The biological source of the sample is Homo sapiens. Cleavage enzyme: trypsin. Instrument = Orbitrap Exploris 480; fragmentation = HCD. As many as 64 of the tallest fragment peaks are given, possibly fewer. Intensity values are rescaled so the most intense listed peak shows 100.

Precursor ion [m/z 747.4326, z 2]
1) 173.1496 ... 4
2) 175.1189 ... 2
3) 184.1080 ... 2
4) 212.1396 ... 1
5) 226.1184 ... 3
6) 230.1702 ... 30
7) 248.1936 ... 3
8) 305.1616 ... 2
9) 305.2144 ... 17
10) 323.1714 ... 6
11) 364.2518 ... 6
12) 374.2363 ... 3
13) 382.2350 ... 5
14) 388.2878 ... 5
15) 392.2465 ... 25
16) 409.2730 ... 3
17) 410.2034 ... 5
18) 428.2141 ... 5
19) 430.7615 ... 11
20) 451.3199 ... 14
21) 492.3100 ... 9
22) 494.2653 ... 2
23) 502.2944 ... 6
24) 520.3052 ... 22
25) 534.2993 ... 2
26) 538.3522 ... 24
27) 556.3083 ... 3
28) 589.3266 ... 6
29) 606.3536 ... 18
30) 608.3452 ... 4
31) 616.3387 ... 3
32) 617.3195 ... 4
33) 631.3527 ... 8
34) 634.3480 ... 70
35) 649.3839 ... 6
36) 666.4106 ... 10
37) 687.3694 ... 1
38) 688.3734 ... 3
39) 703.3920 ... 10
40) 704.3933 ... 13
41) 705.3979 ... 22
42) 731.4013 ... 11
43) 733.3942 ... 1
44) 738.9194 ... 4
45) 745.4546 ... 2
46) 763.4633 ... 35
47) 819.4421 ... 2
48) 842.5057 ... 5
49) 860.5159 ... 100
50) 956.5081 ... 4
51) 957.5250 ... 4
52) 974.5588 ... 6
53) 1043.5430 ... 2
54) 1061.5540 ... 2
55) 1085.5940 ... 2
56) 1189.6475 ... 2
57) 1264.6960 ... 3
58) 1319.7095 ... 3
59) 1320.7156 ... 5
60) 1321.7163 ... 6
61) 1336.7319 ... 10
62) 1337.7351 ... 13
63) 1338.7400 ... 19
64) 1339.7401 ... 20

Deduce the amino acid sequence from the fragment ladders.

Taking the precursor at m/z 747.4326 with its charge of 2+, we get a neutral mass of 1492.851 Da.

Beginning at water plus a proton (19.018), read the y ions from the C-terminus:
y1 451.3199: +432.3021 = K(+304.21)
y2 538.3522: +87.0323 = S
y3 666.4106: +128.0584 = Q
y4 763.4633: +97.0527 = P
y5 860.5159: +97.0526 = P
y6 974.5588: +114.0429 = N
MH+ minus the last y ion: 519.30 = possibly N + T, or Q + S, after taking off the terminal +304.21 (order not shown)

Reading from the N-terminal end, the b series starts at a proton (1.007):
b1 392.2465: +391.2392 = S with the terminal +304.21
b2 520.3052: +128.0587 = Q
b3 634.3480: +114.0428 = N
b4 731.4013: +97.0533 = P
b6 956.5081: +225.1068 = possibly P + Q (order not shown)
b7 1043.5430: +87.0349 = S
From the last b ion to the whole peptide (MH+ - H2O): 432.30 = K(+304.21)

The matched sequence, [TMTpro]-SQNPPQSK[TMTpro], has a theoretical mass of 1492.849 Da.

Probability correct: 99%
Fragment matches:
860.52,y5
634.35,b3
763.46,y4
392.25,b1
538.35,y2
520.31,b2
606.35,a3
305.21,cleaved tag
451.32,y1
731.40,b4
430.76,y5^2
666.41,y3
492.31,a2
323.17,internal-PPQ
649.38,y3-NH3
974.56,y6
502.29,b2-H2O
364.25,a1
410.20,internal-PPQS
842.51,y5-H2O
382.24,y4^2
738.92,p-NH3^2
957.53,y6-NH3
617.32,b3-NH3
956.51,b6
226.12,internal-PQ
616.34,b3-H2O
1043.54,b7
1085.59,y7-NH3
745.45,y4-H2O